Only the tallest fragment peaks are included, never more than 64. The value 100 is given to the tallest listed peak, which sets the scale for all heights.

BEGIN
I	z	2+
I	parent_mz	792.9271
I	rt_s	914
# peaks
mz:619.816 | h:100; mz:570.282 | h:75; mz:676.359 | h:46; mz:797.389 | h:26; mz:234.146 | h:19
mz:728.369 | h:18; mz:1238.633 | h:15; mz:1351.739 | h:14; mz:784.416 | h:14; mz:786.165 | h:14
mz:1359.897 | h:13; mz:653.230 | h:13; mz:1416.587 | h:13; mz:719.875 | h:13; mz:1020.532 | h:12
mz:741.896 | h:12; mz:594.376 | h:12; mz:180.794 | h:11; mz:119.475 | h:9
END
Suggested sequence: KRPAEHQYEVISK - 90%
Modifications: none
Molecular formula: C70H113N21O21
Calculated monoisotopic mass: 1583.8420 Da
Intensity explained: 63%
Bonds covered: 4 of 12
Source protein: Protein-export protein SecB (secB, A1B5S4)
Residues: 68-80
Matched peaks: [(234.146, "y2"), (570.282, "b9(2+)"), (619.816, "b10(2+)"), (676.359, "b11(2+)"), (719.875, "b12(2+)"), (784.416, "prec-17(2+)"), (1238.633, "b10")]

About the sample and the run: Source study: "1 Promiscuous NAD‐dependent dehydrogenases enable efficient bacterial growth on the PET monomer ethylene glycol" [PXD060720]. Species: Paracoccus denitrificans SD1. Recorded for this sample: material: cells. Protease used: trypsin. Recorded with HCD fragmentation (instrument: Orbitrap Exploris 480).